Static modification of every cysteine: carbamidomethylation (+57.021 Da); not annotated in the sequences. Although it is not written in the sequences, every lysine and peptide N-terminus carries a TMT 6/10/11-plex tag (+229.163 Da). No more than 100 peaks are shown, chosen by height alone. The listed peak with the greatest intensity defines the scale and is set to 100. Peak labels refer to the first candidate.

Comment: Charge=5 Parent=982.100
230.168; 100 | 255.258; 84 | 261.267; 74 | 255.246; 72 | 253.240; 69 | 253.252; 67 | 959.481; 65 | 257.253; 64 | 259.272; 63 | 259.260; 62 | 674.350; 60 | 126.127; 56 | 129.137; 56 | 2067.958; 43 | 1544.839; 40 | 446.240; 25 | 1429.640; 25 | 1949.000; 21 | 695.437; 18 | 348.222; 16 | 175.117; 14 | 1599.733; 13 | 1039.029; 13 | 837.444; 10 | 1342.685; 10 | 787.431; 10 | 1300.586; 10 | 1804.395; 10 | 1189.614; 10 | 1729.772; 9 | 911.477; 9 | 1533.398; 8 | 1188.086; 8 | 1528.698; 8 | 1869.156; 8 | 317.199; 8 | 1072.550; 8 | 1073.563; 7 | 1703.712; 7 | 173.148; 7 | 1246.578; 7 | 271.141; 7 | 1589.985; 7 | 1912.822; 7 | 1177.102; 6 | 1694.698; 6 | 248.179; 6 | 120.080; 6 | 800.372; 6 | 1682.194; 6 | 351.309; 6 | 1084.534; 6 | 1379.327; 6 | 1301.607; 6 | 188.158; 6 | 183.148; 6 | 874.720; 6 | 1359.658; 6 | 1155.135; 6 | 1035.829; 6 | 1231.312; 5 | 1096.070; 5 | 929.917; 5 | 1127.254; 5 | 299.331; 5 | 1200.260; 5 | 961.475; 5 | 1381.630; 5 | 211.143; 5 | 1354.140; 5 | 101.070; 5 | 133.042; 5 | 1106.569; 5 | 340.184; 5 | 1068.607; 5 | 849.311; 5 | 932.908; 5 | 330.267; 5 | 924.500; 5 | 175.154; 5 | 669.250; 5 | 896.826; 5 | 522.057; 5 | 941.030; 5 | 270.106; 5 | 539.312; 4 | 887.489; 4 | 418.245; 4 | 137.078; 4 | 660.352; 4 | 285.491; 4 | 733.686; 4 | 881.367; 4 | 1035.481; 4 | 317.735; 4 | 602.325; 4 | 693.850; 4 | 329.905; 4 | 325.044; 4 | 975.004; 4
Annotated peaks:
175.12  y1 +R
695.44  y3 +YK
348.22  y3++
924.50  y6 +GGD
1084.53  y7 +C
1300.59  y9 +SE
1429.64  y10 +E
1528.70  y11 +V
1599.73  y12 +A
800.37  y12++
2067.96  y16
317.20  b1 +S
446.24  b2 +E
674.35  b4 +ID
787.43  b5 +L
959.48  b7 +GD
1072.55  b8 +I
1544.84  b10 +KD
837.44  b11++ +E
1949.00  b13 +FQ
975.00  b13++
1039.03  b14++ +Q
1177.10  b16++ +LY
418.25  a2
340.18  internal-PLE
602.33  internal-KDE
101.07  imm(Q)
120.08  imm(F)
133.04  imm(C(cam))
230.17  whole tag
126.13  reporter
129.14  reporter
1073.56  b8 13C
Proposed peptide: SEIDLGDIKDEFQQLYEKPLEEAVESECGGDYKR 99%
Modified residues: only the fixed ones | Formula: C204[13C]16H345N47[15N]4O72S | Intensity explained: 43% | Bonds covered: 20 of 33 | Protein: Annexin (MGAL_10B044679, A0A8B6DAC4) | Measured neutral mass: 4905.464 Da | Residues whose order the peaks leave open: I3-D4, G6-D7, K9-D10, F12-Q13, L15-Y16, E17-K18, P19-E22, S26-E27, G29-D31, Y32-K33

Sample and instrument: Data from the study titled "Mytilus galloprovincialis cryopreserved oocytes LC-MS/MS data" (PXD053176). Sample: Mytilus galloprovincialis. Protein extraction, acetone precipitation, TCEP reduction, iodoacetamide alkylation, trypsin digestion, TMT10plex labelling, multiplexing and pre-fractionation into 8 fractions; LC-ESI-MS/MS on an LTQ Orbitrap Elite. Experimental condition: material: oocytes; multiplexed conditions: seawater control, DMSO 1.5 M, ethylene glycol 1.5 M, each cryoprotectant with flash freezing or monitored slow freezing; fraction: 7. Digestion was done with trypsin. Analysis was carried out on LTQ Orbitrap Elite.